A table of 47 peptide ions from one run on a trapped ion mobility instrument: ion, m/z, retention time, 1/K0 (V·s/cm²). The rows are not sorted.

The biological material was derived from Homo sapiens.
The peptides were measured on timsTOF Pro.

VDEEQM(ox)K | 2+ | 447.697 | 12.8 min | 0.786
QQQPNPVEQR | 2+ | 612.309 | 19.3 min | 0.908
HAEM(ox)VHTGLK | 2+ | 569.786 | 4.6 min | 0.893
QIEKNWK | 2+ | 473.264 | 51.6 min | 0.801
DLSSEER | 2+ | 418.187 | 15.6 min | 0.798
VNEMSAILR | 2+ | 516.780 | 47.4 min | 0.851
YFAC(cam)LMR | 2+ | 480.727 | 48.1 min | 0.830
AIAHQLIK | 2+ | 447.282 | 21.5 min | 0.846
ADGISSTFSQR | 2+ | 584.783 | 34.2 min | 0.900
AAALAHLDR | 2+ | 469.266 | 22.0 min | 0.856
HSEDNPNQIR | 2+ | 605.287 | 8.7 min | 0.889
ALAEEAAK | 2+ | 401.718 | 12.8 min | 0.775
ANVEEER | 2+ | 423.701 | 1.4 min | 0.774
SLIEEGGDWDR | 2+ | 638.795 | 49.3 min | 0.941
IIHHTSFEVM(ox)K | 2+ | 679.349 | 23.1 min | 0.971
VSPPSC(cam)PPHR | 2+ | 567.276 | 19.7 min | 0.880
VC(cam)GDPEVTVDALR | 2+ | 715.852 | 50.9 min | 0.991
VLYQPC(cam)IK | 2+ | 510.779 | 24.5 min | 0.866
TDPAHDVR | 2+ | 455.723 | 4.6 min | 0.809
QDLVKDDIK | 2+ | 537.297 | 27.1 min | 0.903
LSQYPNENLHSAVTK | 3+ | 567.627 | 33.5 min | 0.852
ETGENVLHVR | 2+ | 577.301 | 28.2 min | 0.931
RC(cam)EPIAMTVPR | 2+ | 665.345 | 37.5 min | 0.973
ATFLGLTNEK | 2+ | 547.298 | 49.4 min | 0.903
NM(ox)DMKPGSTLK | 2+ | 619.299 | 19.3 min | 0.943
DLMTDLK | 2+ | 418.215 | 48.2 min | 0.790
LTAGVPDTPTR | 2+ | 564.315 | 35.0 min | 0.898
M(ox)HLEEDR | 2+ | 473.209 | 14.3 min | 0.818
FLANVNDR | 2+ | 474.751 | 31.8 min | 0.839
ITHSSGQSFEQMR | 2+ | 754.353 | 24.5 min | 0.998
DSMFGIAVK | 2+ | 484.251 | 60.0 min | 0.815
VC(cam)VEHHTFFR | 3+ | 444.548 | 29.9 min | 0.799
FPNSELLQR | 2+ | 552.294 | 39.7 min | 0.901
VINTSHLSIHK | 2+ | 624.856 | 24.5 min | 0.955
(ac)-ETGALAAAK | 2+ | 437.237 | 32.5 min | 0.783
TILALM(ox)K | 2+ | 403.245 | 38.7 min | 0.769
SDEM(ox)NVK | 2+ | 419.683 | 11.0 min | 0.773
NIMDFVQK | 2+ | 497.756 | 54.6 min | 0.827
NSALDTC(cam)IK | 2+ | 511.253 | 29.9 min | 0.864
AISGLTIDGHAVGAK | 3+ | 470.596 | 44.9 min | 0.825
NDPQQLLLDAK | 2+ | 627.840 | 52.0 min | 0.964
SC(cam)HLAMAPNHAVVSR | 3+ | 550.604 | 27.9 min | 0.852
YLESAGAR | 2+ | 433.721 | 18.5 min | 0.785
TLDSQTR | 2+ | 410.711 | 2.3 min | 0.772
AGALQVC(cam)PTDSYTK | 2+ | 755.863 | 40.9 min | 1.002
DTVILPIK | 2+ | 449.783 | 57.3 min | 0.801
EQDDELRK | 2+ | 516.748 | 2.8 min | 0.834